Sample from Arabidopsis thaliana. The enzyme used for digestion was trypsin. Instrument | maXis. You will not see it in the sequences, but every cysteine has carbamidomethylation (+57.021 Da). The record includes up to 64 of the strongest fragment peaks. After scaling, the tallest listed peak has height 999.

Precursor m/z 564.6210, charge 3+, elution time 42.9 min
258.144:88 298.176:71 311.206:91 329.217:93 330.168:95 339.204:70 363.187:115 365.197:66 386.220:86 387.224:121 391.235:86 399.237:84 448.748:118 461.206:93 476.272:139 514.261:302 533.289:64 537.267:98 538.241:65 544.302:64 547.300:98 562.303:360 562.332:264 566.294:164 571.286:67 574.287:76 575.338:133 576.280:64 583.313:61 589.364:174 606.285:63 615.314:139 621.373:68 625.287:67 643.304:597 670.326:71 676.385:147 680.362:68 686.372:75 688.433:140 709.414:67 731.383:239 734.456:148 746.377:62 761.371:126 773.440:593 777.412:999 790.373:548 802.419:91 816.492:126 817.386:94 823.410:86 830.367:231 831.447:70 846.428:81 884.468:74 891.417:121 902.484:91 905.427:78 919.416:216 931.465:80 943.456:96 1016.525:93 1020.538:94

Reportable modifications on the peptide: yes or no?
Modifications to report: none.

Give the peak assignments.
363.19: y3 | 476.27: y4 | 575.34: y5 | 676.39: y6 | 773.44: y7 | 387.22: y7(2+) | 902.48: y8 | 399.24: b3 | 514.26: b4 | 643.30: b5 | 790.37: b6 | 919.42: b7 | 258.14: y2-H2O | 884.47: y8-H2O | 891.42: a7 | 846.43: prec(2+) | 298.18: int PTV | 330.17: int LSE

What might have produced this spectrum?
RLEDEFEPTVLSEK
Conf.: 99%

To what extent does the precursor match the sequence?
Error -0.1 ppm vs. calculated m/z 564.6211.